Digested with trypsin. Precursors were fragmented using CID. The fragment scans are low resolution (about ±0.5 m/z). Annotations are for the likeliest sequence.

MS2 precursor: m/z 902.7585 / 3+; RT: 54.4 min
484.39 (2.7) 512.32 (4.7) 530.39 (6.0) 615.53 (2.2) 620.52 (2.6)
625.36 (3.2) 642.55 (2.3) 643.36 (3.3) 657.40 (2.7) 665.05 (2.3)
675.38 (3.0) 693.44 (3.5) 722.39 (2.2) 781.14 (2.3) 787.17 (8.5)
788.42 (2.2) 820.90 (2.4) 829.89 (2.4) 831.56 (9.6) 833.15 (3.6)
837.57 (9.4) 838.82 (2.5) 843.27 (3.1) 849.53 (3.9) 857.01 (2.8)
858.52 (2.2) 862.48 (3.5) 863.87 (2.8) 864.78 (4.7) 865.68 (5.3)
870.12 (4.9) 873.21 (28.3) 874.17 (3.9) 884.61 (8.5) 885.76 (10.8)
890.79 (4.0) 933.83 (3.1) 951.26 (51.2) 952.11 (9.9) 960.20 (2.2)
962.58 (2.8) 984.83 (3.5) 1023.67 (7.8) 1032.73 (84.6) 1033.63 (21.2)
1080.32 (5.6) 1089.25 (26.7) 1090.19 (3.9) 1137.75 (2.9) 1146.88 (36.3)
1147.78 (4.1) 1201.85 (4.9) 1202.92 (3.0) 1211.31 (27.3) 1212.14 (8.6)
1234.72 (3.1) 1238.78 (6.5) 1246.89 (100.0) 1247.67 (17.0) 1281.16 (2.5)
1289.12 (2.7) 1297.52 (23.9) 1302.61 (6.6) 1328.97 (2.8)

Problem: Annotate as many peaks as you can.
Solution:
y12^2 665.05
y13^2 722.39
y14^2 787.17
y15^2 837.57
y16^2 873.21
y18^2 951.26
y19^2 1032.73
y20^2 1089.25
y21^2 1146.88
y22^2 1211.31
y23^2 1246.89
y23^3 831.56
y24^2 1297.52
b6 643.36
b9 962.58
b5-H2O 512.32
b6-H2O 625.36
b7-H2O 788.42

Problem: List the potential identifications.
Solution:
#1 ITAEDIYGVATEDSYSKEDASGKEK (99%)